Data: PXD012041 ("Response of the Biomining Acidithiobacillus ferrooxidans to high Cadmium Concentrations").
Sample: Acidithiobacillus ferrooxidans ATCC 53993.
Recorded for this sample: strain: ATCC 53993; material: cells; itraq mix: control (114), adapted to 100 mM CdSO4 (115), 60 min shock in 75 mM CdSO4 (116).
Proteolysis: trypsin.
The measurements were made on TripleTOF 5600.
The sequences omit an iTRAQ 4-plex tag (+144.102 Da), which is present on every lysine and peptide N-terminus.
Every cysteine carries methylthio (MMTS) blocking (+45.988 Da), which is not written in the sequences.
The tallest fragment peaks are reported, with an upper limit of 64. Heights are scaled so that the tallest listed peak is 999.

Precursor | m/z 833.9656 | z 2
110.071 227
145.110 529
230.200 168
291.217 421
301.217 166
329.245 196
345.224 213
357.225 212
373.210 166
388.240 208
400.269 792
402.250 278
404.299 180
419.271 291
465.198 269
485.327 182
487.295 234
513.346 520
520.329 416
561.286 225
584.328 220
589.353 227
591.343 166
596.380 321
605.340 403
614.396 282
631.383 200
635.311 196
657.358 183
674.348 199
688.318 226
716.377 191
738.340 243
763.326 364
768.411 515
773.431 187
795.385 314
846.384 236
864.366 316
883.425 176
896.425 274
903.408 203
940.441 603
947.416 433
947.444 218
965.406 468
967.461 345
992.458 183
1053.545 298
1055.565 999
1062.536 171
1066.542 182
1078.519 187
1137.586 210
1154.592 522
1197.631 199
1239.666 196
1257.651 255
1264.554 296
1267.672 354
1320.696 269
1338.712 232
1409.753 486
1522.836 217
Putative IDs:
- IAALTLGDYWQK	confident, 99%
PTMs: only the fixed ones | Explained intensity: 33% | Cleavages seen: 8 of 11 | Neutral mass: 1665.917 Da | Order taken from the database: L6-D8, Y9-W10
Marked peaks:
- 291.217: y1 +K
- 419.271: y2 +Q
- 768.411: y4 +YW
- 1053.545: y7 +LGD
- 1154.592: y8 +T
- 1267.672: y9 +L
- 1338.712: y10 +A
- 1409.753: y11 +A
- 400.269: b3 +IAA
- 513.346: b4 +L
- 614.396: b5 +T
- 402.250: y2-NH3
- 1320.696: y10-H2O
- 596.380: b5-H2O
- 230.200: a1
- 145.110: cleaved tag
Likely also present: SGETEDTTLADVAVATGCGQIK, charge 3, m/z 834.07; its peaks: y2 404.299, b7 864.366, y9 1066.542, y10 1137.586, b11 1264.554